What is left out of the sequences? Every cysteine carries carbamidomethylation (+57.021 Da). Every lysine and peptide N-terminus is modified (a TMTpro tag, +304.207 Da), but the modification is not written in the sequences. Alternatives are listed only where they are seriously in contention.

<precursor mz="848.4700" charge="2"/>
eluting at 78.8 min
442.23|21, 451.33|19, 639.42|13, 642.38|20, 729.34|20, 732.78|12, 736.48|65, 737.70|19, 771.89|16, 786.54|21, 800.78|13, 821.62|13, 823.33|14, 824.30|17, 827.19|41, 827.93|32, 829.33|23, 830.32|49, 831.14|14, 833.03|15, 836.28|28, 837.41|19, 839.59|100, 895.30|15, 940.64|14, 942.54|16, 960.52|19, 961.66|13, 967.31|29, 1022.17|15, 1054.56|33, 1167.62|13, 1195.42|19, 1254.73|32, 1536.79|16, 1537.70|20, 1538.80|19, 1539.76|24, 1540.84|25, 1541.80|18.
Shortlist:
#1 HSLSGSSPGMK - very strong
Modifications: only the fixed ones | Chemical formula: C60[13C]14H124N16[15N]4O22S | Precursor error: -1.0 ppm | Matched intensity: 44% | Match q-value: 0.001 | Source protein: Serine/arginine repetitive matrix protein 2 (SRRM2, Q9UQ35) | Location: 1457-1467 | Residues whose order the peaks leave open: G9-M10
Explained peaks:
442.23|21 b1, 451.33|19 y1, 639.42|13 y3, 642.38|20 b3, 729.34|20 b4, 732.78|12 ?, 736.48|65 y4, 737.70|19 ?, 771.89|16 ?, 786.54|21 b5, 800.78|13 ?, 821.62|13 ?, 823.33|14 y5, 824.30|17 ?, 827.19|41 ?, 827.93|32 ?, 829.33|23 ?, 830.32|49 ?, 831.14|14 ?, 833.03|15 ?, 836.28|28 ?, 837.41|19 ?, 839.59|100 p-H2O++, 895.30|15 ?, 940.64|14 ?, 942.54|16 b7-H2O, 960.52|19 b7, 961.66|13 b7 iso1, 967.31|29 ?, 1022.17|15 ?, 1054.56|33 y8, 1167.62|13 y9, 1195.42|19 ?, 1254.73|32 y10, 1536.79|16 ?, 1537.70|20 ?, 1538.80|19 ?, 1539.76|24 ?, 1540.84|25 ?, 1541.80|18 ?.

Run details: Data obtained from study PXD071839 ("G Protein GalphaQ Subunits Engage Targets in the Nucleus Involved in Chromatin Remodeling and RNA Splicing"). The sample was obtained from Homo sapiens. Recorded for this sample: strain: HEK293A; material: cells; extract: streptavidin pulldown of biotinylated proteins; multiplexed conditions: Galphaq(Q209L)-TurboID, Galphaq(wild type)-TurboID, TurboID-CaaX control. The peptides result from digestion with trypsin. Mass spectrometer: Orbitrap Fusion. Fragmentation method: CID. Expect fragment mass errors of up to 0.5 m/z.